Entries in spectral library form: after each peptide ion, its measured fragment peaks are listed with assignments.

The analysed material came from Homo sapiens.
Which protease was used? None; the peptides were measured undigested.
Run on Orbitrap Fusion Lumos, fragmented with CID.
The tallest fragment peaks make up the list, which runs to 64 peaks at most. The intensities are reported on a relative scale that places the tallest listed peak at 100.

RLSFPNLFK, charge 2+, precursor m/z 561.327
m/z 151.08 intensidad 5
m/z 151.09 intensidad 3
m/z 178.26 intensidad 12
m/z 231.15 intensidad 2
m/z 260.20 intensidad 6
m/z 276.17 intensidad 7 = y2-H2O+
m/z 277.08 intensidad 6
m/z 294.18 intensidad 24 = y2+
m/z 376.25 intensidad 5
m/z 387.08 intensidad 2
m/z 388.19 intensidad 2
m/z 392.11 intensidad 4
m/z 394.26 intensidad 5
m/z 407.26 intensidad 6 = y3+
m/z 410.12 intensidad 7
m/z 414.74 intensidad 7 = b7++
m/z 457.69 intensidad 5
m/z 476.30 intensidad 2 = a4+
m/z 497.72 intensidad 2
m/z 504.29 intensidad 27 = b4+
m/z 517.73 intensidad 5
m/z 520.72 intensidad 2
m/z 525.30 intensidad 2
m/z 529.27 intensidad 5
m/z 529.73 intensidad 2
m/z 529.78 intensidad 18
m/z 530.72 intensidad 5
m/z 533.31 intensidad 2
m/z 538.28 intensidad 5
m/z 539.18 intensidad 9
m/z 539.31 intensidad 3
m/z 539.73 intensidad 9
m/z 542.77 intensidad 8
m/z 543.19 intensidad 2
m/z 543.31 intensidad 15
m/z 543.72 intensidad 21
m/z 566.26 intensidad 6
m/z 601.34 intensidad 3
m/z 602.35 intensidad 5
m/z 618.36 intensidad 13 = y5+
m/z 642.38 intensidad 6
m/z 713.33 intensidad 21
m/z 715.39 intensidad 60 = b6+
m/z 757.41 intensidad 6
m/z 800.48 intensidad 27 = a7+
m/z 811.44 intensidad 9 = b7-NH3+
m/z 828.36 intensidad 11
m/z 828.47 intensidad 100 = b7+
m/z 828.56 intensidad 2
m/z 843.35 intensidad 2
m/z 852.46 intensidad 2 = y7+
m/z 861.37 intensidad 2
m/z 947.55 intensidad 10 = a8+
m/z 956.48 intensidad 4
m/z 957.40 intensidad 24
m/z 958.51 intensidad 7 = b8-NH3+
m/z 961.46 intensidad 9
m/z 965.54 intensidad 5 = y8+
m/z 971.53 intensidad 2
m/z 975.54 intensidad 75 = b8+
m/z 989.46 intensidad 5
m/z 990.45 intensidad 4
m/z 993.55 intensidad 10
m/z 1062.60 intensidad 2
Reliability: almost certain, 99%